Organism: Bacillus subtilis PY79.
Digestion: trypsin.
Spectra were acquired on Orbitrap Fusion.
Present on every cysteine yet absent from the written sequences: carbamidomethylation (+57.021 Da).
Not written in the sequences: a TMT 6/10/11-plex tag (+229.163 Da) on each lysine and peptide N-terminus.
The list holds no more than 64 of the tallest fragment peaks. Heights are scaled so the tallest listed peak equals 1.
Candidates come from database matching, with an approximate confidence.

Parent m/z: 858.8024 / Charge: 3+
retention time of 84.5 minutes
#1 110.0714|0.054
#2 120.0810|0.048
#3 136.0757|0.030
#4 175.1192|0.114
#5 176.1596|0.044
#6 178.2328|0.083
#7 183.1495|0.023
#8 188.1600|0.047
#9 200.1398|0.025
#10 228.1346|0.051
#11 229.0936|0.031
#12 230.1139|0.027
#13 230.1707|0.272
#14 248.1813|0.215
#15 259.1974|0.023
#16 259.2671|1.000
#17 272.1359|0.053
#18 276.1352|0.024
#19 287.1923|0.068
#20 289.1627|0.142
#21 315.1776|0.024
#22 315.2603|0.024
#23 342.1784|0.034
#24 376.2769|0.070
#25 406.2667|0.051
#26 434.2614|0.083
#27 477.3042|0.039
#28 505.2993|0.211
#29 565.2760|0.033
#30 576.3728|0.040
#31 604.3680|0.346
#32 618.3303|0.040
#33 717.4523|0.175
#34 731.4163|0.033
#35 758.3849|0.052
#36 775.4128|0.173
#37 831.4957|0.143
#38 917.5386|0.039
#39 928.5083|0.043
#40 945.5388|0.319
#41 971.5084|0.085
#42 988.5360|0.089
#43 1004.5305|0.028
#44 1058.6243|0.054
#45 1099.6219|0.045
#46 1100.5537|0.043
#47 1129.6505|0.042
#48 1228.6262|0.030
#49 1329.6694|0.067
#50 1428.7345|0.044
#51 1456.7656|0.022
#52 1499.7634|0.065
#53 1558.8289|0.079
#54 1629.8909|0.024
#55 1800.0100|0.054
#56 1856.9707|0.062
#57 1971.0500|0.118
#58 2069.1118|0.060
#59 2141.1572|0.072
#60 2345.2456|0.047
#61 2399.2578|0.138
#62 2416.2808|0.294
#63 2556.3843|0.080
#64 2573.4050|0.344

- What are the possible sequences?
  - GFAVLNNIAVTQEGRPLFENR, probability 99%

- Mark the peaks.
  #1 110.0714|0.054 unknown
#2 120.0810|0.048 immonium F
#3 136.0757|0.030 unknown
#4 175.1192|0.114 y1
#5 176.1596|0.044 unknown
#6 178.2328|0.083 unknown
#7 183.1495|0.023 unknown
#8 188.1600|0.047 unknown
#9 200.1398|0.025 internal LN-CO
#10 228.1346|0.051 internal LN
#11 229.0936|0.031 internal NN
#12 230.1139|0.027 internal TQ
#13 230.1707|0.272 cleaved tag
#14 248.1813|0.215 unknown
#15 259.1974|0.023 a1
#16 259.2671|1.000 unknown
#17 272.1359|0.053 y2-NH3
#18 276.1352|0.024 unknown
#19 287.1923|0.068 b1
#20 289.1627|0.142 y2
#21 315.1776|0.024 unknown
#22 315.2603|0.024 unknown
#23 342.1784|0.034 internal LNN
#24 376.2769|0.070 unknown
#25 406.2667|0.051 a2
#26 434.2614|0.083 b2
#27 477.3042|0.039 a3
#28 505.2993|0.211 b3
#29 565.2760|0.033 y4
#30 576.3728|0.040 a4
#31 604.3680|0.346 b4
#32 618.3303|0.040 unknown
#33 717.4523|0.175 b5
#34 731.4163|0.033 unknown
#35 758.3849|0.052 y6-NH3
#36 775.4128|0.173 y6
#37 831.4957|0.143 b6
#38 917.5386|0.039 a7
#39 928.5083|0.043 b7-NH3
#40 945.5388|0.319 b7
#41 971.5084|0.085 y8-NH3
#42 988.5360|0.089 y8
#43 1004.5305|0.028 unknown
#44 1058.6243|0.054 b8
#45 1099.6219|0.045 unknown
#46 1100.5537|0.043 y9-NH3
#47 1129.6505|0.042 b9
#48 1228.6262|0.030 unknown
#49 1329.6694|0.067 y11-NH3
#50 1428.7345|0.044 y12-NH3
#51 1456.7656|0.022 unknown
#52 1499.7634|0.065 y13-NH3
#53 1558.8289|0.079 unknown
#54 1629.8909|0.024 y14
#55 1800.0100|0.054 b15
#56 1856.9707|0.062 unknown
#57 1971.0500|0.118 y17
#58 2069.1118|0.060 unknown
#59 2141.1572|0.072 y19
#60 2345.2456|0.047 unknown
#61 2399.2578|0.138 unknown
#62 2416.2808|0.294 unknown
#63 2556.3843|0.080 unknown
#64 2573.4050|0.344 unknown

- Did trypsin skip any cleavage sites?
  It has none.

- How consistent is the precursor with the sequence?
  The mass error is -2.5 ppm, as the calculated m/z is 858.8045.

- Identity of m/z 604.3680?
  m/z 604.3680 is identified as b4, representing the first 4 residues (GFAV), charge 1+.

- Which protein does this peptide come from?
  Heme-degrading monooxygenase HmoB (hmoB, P38049), residues 65 to 85.